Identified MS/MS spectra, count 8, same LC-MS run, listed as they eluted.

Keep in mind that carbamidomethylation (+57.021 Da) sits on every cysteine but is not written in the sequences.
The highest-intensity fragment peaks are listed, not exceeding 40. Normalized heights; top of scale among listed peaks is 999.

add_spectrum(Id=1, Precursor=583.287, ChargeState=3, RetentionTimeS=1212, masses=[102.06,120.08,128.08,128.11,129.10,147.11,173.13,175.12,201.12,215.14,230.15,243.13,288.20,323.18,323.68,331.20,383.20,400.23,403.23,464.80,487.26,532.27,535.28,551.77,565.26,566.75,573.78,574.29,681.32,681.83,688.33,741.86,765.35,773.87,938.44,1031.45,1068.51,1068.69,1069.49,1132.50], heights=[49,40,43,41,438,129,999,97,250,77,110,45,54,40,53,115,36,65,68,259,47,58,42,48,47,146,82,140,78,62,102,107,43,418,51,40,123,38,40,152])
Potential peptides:
#1 SLGQTKPM[+15.9949]EANSSPQR isolated at M+1 (very strong, 98%)
Intensity explained: 58% | Protein: tRNA pseudouridine(55) synthase (AXG93_2396s1510, A0A176VD04) | Location: 279-294 | Organism: Marchantia polymorpha
Peak identities: 175.12 y1 | 400.23 y3 | 487.26 y4 | 574.29 y5 | 688.33 y6 | 1132.50 y10 | 566.75 y10++ | 681.32 y12++ | 773.87 y14++ | 201.12 b2 | 383.20 y3-NH3 | 741.86 y14-CH4SO++ | 765.35 y14-NH3++ | 173.13 a2 | 230.15 a3 | 102.06 imm. E

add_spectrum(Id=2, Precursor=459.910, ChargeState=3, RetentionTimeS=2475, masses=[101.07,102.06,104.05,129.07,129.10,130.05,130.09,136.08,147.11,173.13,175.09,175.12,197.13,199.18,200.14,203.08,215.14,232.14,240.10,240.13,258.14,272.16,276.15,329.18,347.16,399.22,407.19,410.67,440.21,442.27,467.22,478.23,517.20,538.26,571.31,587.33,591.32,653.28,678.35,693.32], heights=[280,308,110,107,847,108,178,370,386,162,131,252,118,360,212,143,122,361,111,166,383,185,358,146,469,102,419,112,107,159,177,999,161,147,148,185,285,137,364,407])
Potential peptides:
#1 AKELEQSLAMEK isolated at M+1 (very strong, 99%)
Intensity explained: 59% | Protein: C2 domain-containing protein (AXG93_879s1070, A0A176WS12) | Location: 1418-1429 | Organism: Marchantia polymorpha
Peak identities: 147.11 y1 | 276.15 y2 | 407.19 y3 | 478.23 y4 | 591.32 y5 | 678.35 y6 | 200.14 b2 | 329.18 b3 | 442.27 b4 | 571.31 b5 | 129.10 y1-H2O | 130.09 y1-NH3 | 258.14 y2-H2O | 175.09 internal AM-CO | 203.08 internal AM | 272.16 internal SLA | 101.07 imm. Q | 102.06 imm. E | 104.05 imm. M

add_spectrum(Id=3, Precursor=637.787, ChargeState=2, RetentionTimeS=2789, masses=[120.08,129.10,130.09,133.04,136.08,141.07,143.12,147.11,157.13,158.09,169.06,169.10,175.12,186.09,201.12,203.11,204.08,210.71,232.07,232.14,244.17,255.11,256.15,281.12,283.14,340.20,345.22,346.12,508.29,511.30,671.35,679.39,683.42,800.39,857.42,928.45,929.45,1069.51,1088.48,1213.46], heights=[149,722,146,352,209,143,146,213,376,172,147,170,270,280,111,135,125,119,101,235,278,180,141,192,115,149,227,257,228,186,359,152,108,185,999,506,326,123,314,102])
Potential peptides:
#1 ANCAGEYYLGR isolated at M+1 (very strong, 99%)
Intensity explained: 53%
Peak identities: 175.12 y1 | 232.14 y2 | 345.22 y3 | 508.29 y4 | 671.35 y5 | 800.39 y6 | 857.42 y7 | 928.45 y8 | 1088.48 y9 | 186.09 b2 | 346.12 b3 | 169.06 b2-NH3 | 158.09 a2 | 204.08 internal CA-CO | 232.07 internal CA | 133.04 imm. C(cam) | 136.08 imm. Y

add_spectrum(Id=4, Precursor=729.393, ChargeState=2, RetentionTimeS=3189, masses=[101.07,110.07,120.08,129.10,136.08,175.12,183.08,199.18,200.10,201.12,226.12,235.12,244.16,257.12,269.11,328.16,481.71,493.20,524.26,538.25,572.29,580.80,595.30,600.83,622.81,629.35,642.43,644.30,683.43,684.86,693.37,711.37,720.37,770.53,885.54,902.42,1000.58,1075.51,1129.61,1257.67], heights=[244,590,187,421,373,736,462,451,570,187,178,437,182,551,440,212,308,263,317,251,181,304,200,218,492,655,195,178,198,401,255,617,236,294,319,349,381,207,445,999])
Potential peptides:
#1 AQGAEDDKLQLLR isolated at M+1 (very strong, 99%)
Intensity explained: 50%
Peak identities: 175.12 y1 | 642.43 y5 | 770.53 y6 | 885.54 y7 | 1000.58 y8 | 1129.61 y9 | 600.83 y10++ | 1257.67 y11 | 629.35 y11++ | 693.37 y12++ | 200.10 b2 | 257.12 b3 | 328.16 b4 | 684.86 y12-NH3++ | 183.08 b2-NH3 | 720.37 precursor-NH3++ | 101.07 imm. Q

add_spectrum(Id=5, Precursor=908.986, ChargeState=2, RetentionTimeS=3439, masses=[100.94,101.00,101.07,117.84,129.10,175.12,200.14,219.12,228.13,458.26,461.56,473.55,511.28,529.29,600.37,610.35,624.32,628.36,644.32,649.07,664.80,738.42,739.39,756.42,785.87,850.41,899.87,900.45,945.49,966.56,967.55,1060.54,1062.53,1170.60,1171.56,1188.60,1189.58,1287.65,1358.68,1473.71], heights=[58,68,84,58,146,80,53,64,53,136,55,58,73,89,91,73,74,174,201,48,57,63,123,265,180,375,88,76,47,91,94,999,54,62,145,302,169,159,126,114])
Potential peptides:
#1 KTLDAVQPIPESAQYR isolated at M+1 (very strong, 99%)
Intensity explained: 70% | Protein: NADH dehydrogenase [ubiquinone] 1 alpha subcomplex subunit 5 (AXG93_2024s1100, A0A176VJ67) | Location: 39-54 | Organism: Marchantia polymorpha
Peak identities: 175.12 y1 | 624.32 y5 | 850.41 y7 | 1060.54 y9 | 1188.60 y10 | 1287.65 y11 | 1473.71 y13 | 458.26 b4 | 529.29 b5 | 628.36 b6 | 756.42 b7 | 966.56 b9 | 945.49 y8-H2O | 1170.60 y10-H2O | 1171.56 y10-NH3 | 511.28 b5-H2O | 610.35 b6-H2O | 738.42 b7-H2O | 739.39 b7-NH3 | 600.37 a6 | 200.14 internal VQ-CO | 228.13 internal VQ | 101.07 imm. Q

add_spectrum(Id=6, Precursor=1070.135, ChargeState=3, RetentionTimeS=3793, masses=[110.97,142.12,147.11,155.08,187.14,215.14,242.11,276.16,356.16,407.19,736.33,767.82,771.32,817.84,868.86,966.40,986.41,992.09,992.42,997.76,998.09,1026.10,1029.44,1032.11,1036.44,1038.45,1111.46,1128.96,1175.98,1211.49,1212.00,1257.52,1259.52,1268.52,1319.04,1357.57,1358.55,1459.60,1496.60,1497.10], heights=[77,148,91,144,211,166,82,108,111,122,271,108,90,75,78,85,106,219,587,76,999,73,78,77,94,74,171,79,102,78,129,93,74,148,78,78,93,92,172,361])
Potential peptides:
#1 LTPGSNTNAEYGAGYGGHTTGYGN[+0.9840]EPTMMEK isolated at M+2 (strong, 90%)
Intensity explained: 57%
Peak identities: 147.11 y1 | 276.16 y2 | 407.19 y3 | 736.33 y6 | 1257.52 y11 | 1358.55 y12 | 1459.60 y13 | 1111.46 y21++ | 1175.98 y22++ | 1211.49 y23++ | 1268.52 y24++ | 1319.04 y25++ | 1496.60 y29++ | 215.14 b2 | 992.42 y19-H2O++ | 1259.52 y24-H2O++ | 187.14 a2 | 155.08 internal PG | 242.11 internal PGS | 356.16 internal PGSN | 1212.00 y23++ iso1 | 1497.10 y29++ iso1

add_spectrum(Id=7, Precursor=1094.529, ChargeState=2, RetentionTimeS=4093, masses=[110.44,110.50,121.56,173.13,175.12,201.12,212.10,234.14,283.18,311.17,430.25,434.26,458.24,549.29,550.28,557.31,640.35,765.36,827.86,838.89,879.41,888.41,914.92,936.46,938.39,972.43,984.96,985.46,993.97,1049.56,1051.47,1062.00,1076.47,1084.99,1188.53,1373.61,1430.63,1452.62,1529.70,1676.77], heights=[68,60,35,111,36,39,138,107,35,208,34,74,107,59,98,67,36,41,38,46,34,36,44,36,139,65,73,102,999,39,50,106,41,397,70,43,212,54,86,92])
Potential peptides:
#1 TVPNVFVGGQHIGGCDDTVSK isolated at M+1 (very strong, 99%)
Intensity explained: 71% | Protein: Glutaredoxin domain-containing protein (Mp_5g00480, A0AAF6BDG7) | Location: 66-86 | Organism: Marchantia polymorpha
Peak identities: 234.14 y2 | 434.26 y4 | 549.29 y5 | 938.39 y9 | 1051.47 y10 | 1188.53 y11 | 1373.61 y13 | 1430.63 y14 | 1529.70 y15 | 765.36 y15++ | 1676.77 y16 | 838.89 y16++ | 888.41 y17++ | 993.97 y19++ | 201.12 b2 | 879.41 y17-H2O++ | 984.96 y19-H2O++ | 985.46 y19-NH3++ | 640.35 b6-H2O | 173.13 a2 | 212.10 internal PN | 311.17 internal VPN | 458.24 internal PNVF | 557.31 internal PNVFV

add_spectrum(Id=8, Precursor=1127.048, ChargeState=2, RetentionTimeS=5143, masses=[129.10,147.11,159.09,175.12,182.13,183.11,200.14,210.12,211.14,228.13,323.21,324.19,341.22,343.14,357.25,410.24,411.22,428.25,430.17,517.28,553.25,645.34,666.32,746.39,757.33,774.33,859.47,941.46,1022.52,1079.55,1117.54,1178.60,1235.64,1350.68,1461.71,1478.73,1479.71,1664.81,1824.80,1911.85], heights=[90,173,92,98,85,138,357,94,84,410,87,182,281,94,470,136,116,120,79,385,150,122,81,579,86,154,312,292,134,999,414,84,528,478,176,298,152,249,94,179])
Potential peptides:
#1 QVLSCWQDGVGYITQCPLK isolated at M+1 (very strong, 99%)
Intensity explained: 81%
Peak identities: 147.11 y1 | 357.25 y3 | 517.28 y4 | 645.34 y5 | 746.39 y6 | 859.47 y7 | 1079.55 y9 | 1235.64 y11 | 1350.68 y12 | 1478.73 y13 | 1664.81 y14 | 228.13 b2 | 341.22 b3 | 428.25 b4 | 129.10 y1-H2O | 1461.71 y13-NH3 | 210.12 b2-H2O | 323.21 b3-H2O | 324.19 b3-NH3 | 410.24 b4-H2O | 411.22 b4-NH3 | 757.33 b6-NH3 | 200.14 a2 | 1117.54 precursor-H2O++ | 211.14 internal PL | 430.17 internal WQD | 159.09 imm. W

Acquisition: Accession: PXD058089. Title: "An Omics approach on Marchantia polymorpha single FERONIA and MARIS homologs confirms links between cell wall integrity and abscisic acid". Origin (species): Marchantia polymorpha. The study compares Marchantia polymorpha knock-down mutants of the FERONIA homolog (Mpfer-1) and the MARIS homolog (Mpmri-1) with wild-type Tak-1 and Tak-2 by transcriptomics and proteomics. It asks how these cell wall integrity components regulate defense and abscisic acid responses. The sample: run type: fraction series; material: thallus with rhizoids; pooled conditions: Tak-1, Tak-2, Mpfer-1, Mpmri-1; extract: strong cation exchange fractionation; fraction: SCX fraction 7. The protein sample was treated with trypsin for digestion. For these measurements the instrument was Q Exactive Plus and fragmentation was done by HCD.